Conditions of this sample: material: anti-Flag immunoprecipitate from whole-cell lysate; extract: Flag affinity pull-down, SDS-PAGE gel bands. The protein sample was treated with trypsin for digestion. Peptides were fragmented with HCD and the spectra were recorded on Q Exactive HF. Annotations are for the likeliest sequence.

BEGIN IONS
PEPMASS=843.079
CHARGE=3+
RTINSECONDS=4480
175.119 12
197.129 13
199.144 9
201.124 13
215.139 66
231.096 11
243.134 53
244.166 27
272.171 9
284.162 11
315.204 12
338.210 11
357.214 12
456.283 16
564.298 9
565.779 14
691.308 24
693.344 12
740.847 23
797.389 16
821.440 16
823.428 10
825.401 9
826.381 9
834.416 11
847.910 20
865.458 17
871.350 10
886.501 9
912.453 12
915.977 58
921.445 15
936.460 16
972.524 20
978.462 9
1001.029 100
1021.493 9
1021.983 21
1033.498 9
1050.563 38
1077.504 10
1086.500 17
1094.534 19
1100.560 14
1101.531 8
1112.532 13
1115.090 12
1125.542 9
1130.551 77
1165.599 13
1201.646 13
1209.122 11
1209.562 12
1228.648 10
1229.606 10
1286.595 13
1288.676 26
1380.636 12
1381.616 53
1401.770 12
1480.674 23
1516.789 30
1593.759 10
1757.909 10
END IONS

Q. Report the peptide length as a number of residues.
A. Number of residues: 24.

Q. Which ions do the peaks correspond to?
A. 564.298 (y6); 693.344 (y7); 821.440 (y8); 936.460 (y9); 1094.534 (y11); 1209.562 (y12); 1381.616 (y14); 691.308 (y14++); 1480.674 (y15); 740.847 (y15++); 1593.759 (y16); 797.389 (y16++); 847.910 (y17++); 921.445 (y18++); 978.462 (y19++); 1021.983 (y20++); 1086.500 (y21++); 243.134 (b2); 1077.504 (y11-NH3); 338.210 (b3-H2O); 215.139 (a2)

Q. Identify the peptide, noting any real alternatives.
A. ELLESNFTLVGDDGTN[Deamidated]KEATSTGK
Confidence: 99%
Other possibilities: n/a

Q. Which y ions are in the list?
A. y6, y7, y8, y9, y11, y12, y14, y15, y16, y17, y18, y19, y20 and y21.

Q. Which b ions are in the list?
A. b2.

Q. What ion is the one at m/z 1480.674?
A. For m/z 1480.674, the assignment is y15: the last 15 residues (VGDDGTNKEATSTGK), charge 1+.

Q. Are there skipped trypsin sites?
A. 1, after K17.